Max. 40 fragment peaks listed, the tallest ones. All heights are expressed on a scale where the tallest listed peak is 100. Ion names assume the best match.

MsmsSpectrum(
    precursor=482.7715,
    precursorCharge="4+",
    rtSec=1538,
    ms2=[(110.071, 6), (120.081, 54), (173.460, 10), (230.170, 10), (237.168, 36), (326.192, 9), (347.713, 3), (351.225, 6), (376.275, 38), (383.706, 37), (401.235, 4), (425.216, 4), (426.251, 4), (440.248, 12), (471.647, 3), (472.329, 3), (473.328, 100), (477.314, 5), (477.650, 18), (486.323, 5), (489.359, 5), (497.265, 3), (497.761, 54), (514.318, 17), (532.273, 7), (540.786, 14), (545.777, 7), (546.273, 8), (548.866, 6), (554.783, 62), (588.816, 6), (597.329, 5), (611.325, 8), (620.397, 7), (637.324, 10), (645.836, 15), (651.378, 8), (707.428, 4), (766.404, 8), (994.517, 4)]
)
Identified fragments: 376.28 [y1], 473.33 [y2], 237.17 [y2 2+], 620.40 [y3], 707.43 [y4], 401.24 [b2], 514.32 [b3], 651.38 [b4], 326.19 [b4 2+], 766.40 [b5], 383.71 [b5 2+], 440.25 [b6 2+], 994.52 [b7], 497.76 [b7 2+], 554.78 [b8 2+], 611.33 [b9 2+], 545.78 [b8-H2O 2+], 546.27 [b8-NH3 2+], 645.84 [b10-H2O 2+], 486.32 [a3], 110.07 [H immonium], 120.08 [F immonium], 230.17 [intact tag]
Possible sequences:
1) [TMT6plex]-NGIHDLDNISFPK[TMT6plex] (prob. 0.99)
Formula: C81[13C]8H140N20[15N]2O25 | Calculated monoisotopic mass: 1927.0569 Da | Mass error: -0.0 ppm | Bonds covered: 11 of 12 | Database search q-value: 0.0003 | Protein match: Proteasome subunit beta type-2 (PSMB2, P49721) | Position in protein: 186-198 | Taxon: Homo sapiens | Order not fixed by the main ion series: N1-G2

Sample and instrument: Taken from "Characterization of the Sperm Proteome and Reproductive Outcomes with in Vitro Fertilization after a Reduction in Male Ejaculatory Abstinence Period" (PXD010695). Material from Homo sapiens was analysed. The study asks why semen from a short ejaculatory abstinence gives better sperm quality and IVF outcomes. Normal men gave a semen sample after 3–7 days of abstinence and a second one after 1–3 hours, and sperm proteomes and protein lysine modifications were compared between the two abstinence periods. Experimental condition: material: sperm from semen; clinical group: normal. Cleaved with trypsin. Tandem mass spectra were obtained on Orbitrap Fusion by means of HCD fragmentation.